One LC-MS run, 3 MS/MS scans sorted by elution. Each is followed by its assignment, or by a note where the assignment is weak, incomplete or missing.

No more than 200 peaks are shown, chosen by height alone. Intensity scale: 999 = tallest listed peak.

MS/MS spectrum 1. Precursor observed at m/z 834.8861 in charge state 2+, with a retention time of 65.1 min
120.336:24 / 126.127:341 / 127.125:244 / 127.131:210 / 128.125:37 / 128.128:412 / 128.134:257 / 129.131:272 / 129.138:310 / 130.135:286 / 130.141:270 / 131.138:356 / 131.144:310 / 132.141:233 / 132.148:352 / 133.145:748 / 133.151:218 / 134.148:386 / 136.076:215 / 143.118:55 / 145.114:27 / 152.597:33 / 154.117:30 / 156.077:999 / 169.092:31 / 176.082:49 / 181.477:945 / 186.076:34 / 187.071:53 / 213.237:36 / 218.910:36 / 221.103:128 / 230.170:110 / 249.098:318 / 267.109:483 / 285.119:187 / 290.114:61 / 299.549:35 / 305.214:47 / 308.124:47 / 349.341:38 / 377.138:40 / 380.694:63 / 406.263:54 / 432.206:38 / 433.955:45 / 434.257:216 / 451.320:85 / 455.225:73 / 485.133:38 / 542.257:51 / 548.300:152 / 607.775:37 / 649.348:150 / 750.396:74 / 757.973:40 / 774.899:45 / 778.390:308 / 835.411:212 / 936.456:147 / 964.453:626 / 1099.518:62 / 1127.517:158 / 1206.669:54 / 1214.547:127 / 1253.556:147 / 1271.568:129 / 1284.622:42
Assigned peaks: 156.08 is y1, 285.12 is y2, 455.23 is y4, 542.26 is y5, 434.26 is b1, 548.30 is b2, 649.35 is b3, 778.39 is b4, 964.45 is b6, 1127.52 is b7, 1214.55 is b8, 1271.57 is b9, 267.11 is y2-H2O, 1253.56 is b9-H2O, 406.26 is a1, 750.40 is a4, 936.46 is a6, 1099.52 is a7, 187.07 is internal EG, 290.11 is internal YSG-H2O, 308.12 is internal YSG, 136.08 is immonium Y, 305.21 is cleaved tag, 126.13 is tag reporter, 127.13 is tag reporter, 127.13 is tag reporter, 128.13 is tag reporter, 128.13 is tag reporter, 128.13 is tag reporter, 129.13 is tag reporter, 129.14 is tag reporter, 130.14 is tag reporter, 130.14 is tag reporter, 131.14 is tag reporter, 131.14 is tag reporter, 132.14 is tag reporter, 132.15 is tag reporter, 133.15 is tag reporter, 133.15 is tag reporter, 134.15 is tag reporter
Peptide: [+304.2071]-ENTEGEYSGIEH, 99%
Modifications: a TMTpro tag on the N-terminus
Observed mass: 1667.758 Da

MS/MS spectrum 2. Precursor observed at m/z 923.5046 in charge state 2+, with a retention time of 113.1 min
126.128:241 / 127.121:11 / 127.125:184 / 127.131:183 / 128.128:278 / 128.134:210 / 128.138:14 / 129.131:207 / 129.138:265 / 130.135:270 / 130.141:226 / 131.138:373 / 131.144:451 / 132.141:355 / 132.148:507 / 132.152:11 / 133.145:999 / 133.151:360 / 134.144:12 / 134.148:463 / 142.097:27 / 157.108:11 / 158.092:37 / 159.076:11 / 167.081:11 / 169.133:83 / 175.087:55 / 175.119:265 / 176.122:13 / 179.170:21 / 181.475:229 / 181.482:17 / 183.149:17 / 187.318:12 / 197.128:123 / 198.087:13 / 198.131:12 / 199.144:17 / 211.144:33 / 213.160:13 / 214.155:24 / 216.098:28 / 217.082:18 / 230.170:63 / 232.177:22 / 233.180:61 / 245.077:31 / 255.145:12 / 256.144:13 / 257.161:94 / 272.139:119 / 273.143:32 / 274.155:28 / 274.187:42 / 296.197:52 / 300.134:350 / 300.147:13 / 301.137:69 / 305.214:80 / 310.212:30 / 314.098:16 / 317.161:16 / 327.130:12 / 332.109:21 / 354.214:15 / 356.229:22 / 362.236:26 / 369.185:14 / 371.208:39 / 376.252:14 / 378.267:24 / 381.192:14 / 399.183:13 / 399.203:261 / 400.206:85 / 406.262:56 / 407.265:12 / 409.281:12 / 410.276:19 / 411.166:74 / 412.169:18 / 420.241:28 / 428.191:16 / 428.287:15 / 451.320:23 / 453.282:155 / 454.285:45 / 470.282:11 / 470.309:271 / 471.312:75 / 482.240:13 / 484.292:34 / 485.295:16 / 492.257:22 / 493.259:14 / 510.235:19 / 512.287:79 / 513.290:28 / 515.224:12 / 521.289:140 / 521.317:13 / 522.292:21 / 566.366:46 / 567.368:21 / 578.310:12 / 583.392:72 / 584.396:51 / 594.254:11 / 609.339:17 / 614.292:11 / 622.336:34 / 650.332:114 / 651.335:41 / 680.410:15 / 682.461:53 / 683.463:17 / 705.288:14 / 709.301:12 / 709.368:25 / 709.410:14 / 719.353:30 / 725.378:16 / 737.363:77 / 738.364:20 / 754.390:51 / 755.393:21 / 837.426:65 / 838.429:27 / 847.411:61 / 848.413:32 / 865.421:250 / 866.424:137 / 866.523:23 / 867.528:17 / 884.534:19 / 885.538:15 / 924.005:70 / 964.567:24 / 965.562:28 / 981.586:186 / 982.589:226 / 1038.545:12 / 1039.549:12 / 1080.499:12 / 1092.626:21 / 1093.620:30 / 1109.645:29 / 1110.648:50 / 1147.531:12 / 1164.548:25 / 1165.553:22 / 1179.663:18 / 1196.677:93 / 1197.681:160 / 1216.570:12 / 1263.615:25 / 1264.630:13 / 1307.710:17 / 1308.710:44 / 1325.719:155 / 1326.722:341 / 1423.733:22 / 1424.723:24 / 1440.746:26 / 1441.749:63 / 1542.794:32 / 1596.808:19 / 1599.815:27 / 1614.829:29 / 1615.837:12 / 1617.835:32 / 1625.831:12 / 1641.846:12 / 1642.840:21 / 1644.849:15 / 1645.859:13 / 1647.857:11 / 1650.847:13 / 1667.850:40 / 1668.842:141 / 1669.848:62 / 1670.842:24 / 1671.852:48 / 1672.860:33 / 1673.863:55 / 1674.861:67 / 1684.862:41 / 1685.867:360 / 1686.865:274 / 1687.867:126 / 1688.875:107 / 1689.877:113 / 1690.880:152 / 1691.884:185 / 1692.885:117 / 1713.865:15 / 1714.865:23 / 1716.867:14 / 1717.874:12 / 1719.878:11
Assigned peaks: 175.12 is y1, 274.19 is y2, 470.31 is y4, 583.39 is y5, 682.46 is y6, 884.53 is y7, 981.59 is y8, 1109.65 is y9, 1196.68 is y10, 1325.72 is y11, 1440.75 is y12, 406.26 is b1, 521.29 is b2, 650.33 is b3, 737.36 is b4, 865.42 is b5, 1164.55 is b7, 1263.62 is b8, 157.11 is y1-H2O, 158.09 is y1-NH3, 257.16 is y2-NH3, 356.23 is y3-NH3, 453.28 is y4-NH3, 566.37 is y5-NH3, 964.57 is y8-NH3, 1092.63 is y9-NH3, 1307.71 is y11-H2O, 1423.73 is y12-NH3, 719.35 is b4-H2O, 847.41 is b5-H2O, 1147.53 is b7-NH3, 378.27 is a1, 622.34 is a3, 709.37 is a4, 837.43 is a5, 296.20 is internal PVV, 310.21 is internal VLP, 314.10 is internal DES-H2O, 332.11 is internal DES, 399.20 is internal PW[+15.9949]V, 409.28 is internal VLPV, 428.19 is internal QPW[+15.9949], 512.29 is internal PW[+15.9949]VL, 515.22 is internal SQPW[+15.9949], 609.34 is internal PW[+15.9949]VLP, 305.21 is cleaved tag, 126.13 is tag reporter, 127.12 is tag reporter, 127.13 is tag reporter, 127.13 is tag reporter, 128.13 is tag reporter, 128.13 is tag reporter, 128.14 is tag reporter, 129.13 is tag reporter, 129.14 is tag reporter, 130.14 is tag reporter, 130.14 is tag reporter, 131.14 is tag reporter, 131.14 is tag reporter, 132.14 is tag reporter, 132.15 is tag reporter, 132.15 is tag reporter, 133.15 is tag reporter, 133.15 is tag reporter, 134.14 is tag reporter, 134.15 is tag reporter, 176.12 is y1 13C, 400.21 is internal PW[+15.9949]V 13C, 407.27 is b1 13C, 454.29 is y4-NH3 13C, 471.31 is y4 13C, 513.29 is internal PW[+15.9949]VL 13C, 522.29 is b2 13C, 567.37 is y5-NH3 13C, 584.40 is y5 13C, 651.34 is b3 13C, 683.46 is y6 13C, 738.36 is b4 13C, 838.43 is a5 13C, 848.41 is b5-H2O 13C, 866.42 is b5 13C, 885.54 is y7 13C, 965.56 is y8-NH3 13C, 982.59 is y8 13C, 1165.55 is b7 13C
Peptide: [+304.2071]-TDESQPW[+15.9949]VLPVVR, 75%; alternatively something else, 25%
Observed mass: 1844.995 Da

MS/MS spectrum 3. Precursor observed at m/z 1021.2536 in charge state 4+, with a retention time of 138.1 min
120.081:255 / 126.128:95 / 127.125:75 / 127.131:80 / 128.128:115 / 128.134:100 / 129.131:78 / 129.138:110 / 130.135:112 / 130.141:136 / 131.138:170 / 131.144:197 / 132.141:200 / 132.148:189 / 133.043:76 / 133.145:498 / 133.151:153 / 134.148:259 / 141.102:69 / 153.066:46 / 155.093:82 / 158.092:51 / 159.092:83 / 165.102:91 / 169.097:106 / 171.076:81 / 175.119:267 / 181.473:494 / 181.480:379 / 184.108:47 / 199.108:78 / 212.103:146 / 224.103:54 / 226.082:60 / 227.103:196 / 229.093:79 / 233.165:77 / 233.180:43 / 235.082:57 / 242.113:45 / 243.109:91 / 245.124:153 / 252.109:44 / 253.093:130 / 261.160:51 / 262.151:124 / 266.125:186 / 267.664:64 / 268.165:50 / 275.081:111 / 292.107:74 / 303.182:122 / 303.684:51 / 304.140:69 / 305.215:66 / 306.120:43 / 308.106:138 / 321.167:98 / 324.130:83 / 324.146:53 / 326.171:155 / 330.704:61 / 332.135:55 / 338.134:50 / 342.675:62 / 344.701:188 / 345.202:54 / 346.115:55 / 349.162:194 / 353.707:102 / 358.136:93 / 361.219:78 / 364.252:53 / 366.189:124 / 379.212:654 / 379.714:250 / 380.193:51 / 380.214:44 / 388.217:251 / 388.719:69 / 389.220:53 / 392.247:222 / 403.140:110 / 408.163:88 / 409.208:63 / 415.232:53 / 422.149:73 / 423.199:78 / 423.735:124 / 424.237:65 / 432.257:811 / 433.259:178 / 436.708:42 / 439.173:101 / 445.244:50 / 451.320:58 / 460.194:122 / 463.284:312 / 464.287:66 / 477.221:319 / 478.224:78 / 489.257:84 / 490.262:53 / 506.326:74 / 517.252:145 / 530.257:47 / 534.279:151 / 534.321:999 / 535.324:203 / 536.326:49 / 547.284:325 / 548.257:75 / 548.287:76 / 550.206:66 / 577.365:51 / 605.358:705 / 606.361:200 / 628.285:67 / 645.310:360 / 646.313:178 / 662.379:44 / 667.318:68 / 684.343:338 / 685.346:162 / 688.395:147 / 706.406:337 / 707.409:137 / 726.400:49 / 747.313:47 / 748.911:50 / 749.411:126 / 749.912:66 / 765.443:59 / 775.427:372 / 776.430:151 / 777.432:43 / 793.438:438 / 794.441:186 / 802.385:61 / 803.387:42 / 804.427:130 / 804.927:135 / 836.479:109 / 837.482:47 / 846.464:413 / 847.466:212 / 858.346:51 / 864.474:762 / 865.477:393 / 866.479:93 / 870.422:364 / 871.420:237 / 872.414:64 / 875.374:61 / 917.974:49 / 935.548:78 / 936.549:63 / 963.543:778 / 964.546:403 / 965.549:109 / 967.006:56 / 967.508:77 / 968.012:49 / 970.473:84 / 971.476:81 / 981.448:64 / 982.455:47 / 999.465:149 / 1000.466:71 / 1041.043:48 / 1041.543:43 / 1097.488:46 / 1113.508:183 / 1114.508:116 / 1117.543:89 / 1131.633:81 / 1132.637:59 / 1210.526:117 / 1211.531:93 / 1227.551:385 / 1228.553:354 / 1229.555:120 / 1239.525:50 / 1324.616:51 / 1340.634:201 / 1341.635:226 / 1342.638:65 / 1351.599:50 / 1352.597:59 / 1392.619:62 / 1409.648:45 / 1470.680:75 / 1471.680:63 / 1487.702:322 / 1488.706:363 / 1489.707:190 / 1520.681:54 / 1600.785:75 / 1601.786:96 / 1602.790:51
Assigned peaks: 175.12 is y1, 262.15 is y2, 361.22 is y3, 432.26 is y4, 547.28 is y5, 684.34 is y6, 342.68 is y6^2, 870.42 is y7, 999.47 is y8, 1113.51 is y9, 1227.55 is y10, 1340.63 is y11, 1487.70 is y12, 1600.79 is y13, 392.25 is b1, 463.28 is b2, 534.32 is b3, 605.36 is b4, 706.41 is b5, 793.44 is b6, 864.47 is b7, 963.54 is b8, 1131.63 is b10, 804.43 is b14^2, 967.01 is b17^2, 158.09 is y1-NH3, 245.12 is y2-NH3, 415.23 is y4-NH3, 530.26 is y5-NH3, 667.32 is y6-NH3, 981.45 is y8-H2O, 548.26 is y9-H2O^2, 1210.53 is y10-NH3, 1470.68 is y12-NH3, 688.40 is b5-H2O, 775.43 is b6-H2O, 846.46 is b7-H2O, 364.25 is a1, 506.33 is a3, 577.37 is a4, 765.44 is a6, 836.48 is a7, 935.55 is a8, 141.10 is internal PA-CO, 169.10 is internal PA, 184.11 is internal PN-CO, 199.11 is internal PE-CO, 212.10 is internal PN, 227.10 is internal PE, 229.09 is internal NN, 233.17 is internal IF-CO, 243.11 is internal NQ, 252.11 is internal NH, 253.09 is internal HD, 261.16 is internal IF, 266.13 is internal HQ, 268.17 is internal AVP, 275.08 is internal C[+57.0215]N, 308.11 is internal FC[+57.0215], 324.13 is internal HDA, 324.15 is internal WH, 326.17 is internal PEV, 349.16 is internal PNH, 358.14 is internal NNE, 380.19 is internal PAPN, 389.22 is internal QIF, 403.14 is internal C[+57.0215]NQ, 422.15 is internal FC[+57.0215]N, 423.20 is internal HDAV, 439.17 is internal WHD, 477.22 is internal PNHQ, 517.25 is internal PAPNH, 550.21 is internal FC[+57.0215]NQ, 645.31 is internal PAPNHQ, 747.31 is internal PEVFC[+57.0215]N, 120.08 is immonium F, 133.04 is immonium C(cam), 159.09 is immonium W, 305.22 is cleaved tag, 126.13 is tag reporter, 127.13 is tag reporter, 127.13 is tag reporter, 128.13 is tag reporter, 128.13 is tag reporter, 129.13 is tag reporter, 129.14 is tag reporter, 130.14 is tag reporter, 130.14 is tag reporter, 131.14 is tag reporter, 131.14 is tag reporter, 132.14 is tag reporter, 132.15 is tag reporter, 133.15 is tag reporter, 133.15 is tag reporter, 134.15 is tag reporter, 433.26 is y4 13C, 464.29 is b2 13C, 478.22 is internal PNHQ 13C, 535.32 is b3 13C, 536.33 is b3 13C2, 548.29 is y5 13C, 606.36 is b4 13C, 646.31 is internal PAPNHQ 13C, 685.35 is y6 13C, 707.41 is b5 13C, 776.43 is b6-H2O 13C, 777.43 is b6-H2O 13C2, 794.44 is b6 13C, 804.93 is b14^2 13C, 837.48 is a7 13C, 847.47 is b7-H2O 13C, 865.48 is b7 13C, 866.48 is b7 13C2, 871.42 is y7 13C, 936.55 is a8 13C, 964.55 is b8 13C, 965.55 is b8 13C2, 967.51 is b17^2 13C, 968.01 is b17^2 13C2, 982.46 is y8-H2O 13C, 1000.47 is y8 13C, 1114.51 is y9 13C, 1132.64 is b10 13C, 1211.53 is y10-NH3 13C, 1228.55 is y10 13C, 1229.56 is y10 13C2, 1341.64 is y11 13C, 1342.64 is y11 13C2, 1471.68 is y12-NH3 13C, 1488.71 is y12 13C, 1489.71 is y12 13C2, 1601.79 is y13 13C, 1602.79 is y13 13C2
Peptide: [+304.2071]-SAAATSAVPAPNHQPEVFC[+57.0215]NQIFINNEWHDAVSR, 99%
Modifications: a TMTpro tag on the N-terminus and carbamidomethylation on C19
Source protein: Aldehyde dehydrogenase, mitochondrial (Aldh2, P47738)
Position in protein: 20-53
Observed mass: 4080.985 Da

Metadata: The study's record names Homo sapiens and Mus musculus. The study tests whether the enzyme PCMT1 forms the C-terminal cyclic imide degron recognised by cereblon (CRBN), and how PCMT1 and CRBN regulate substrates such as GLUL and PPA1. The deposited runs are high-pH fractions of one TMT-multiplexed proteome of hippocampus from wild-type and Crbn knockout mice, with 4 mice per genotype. Digestion enzyme: trypsin. Spectra from Orbitrap Eclipse, fragmentation method HCD.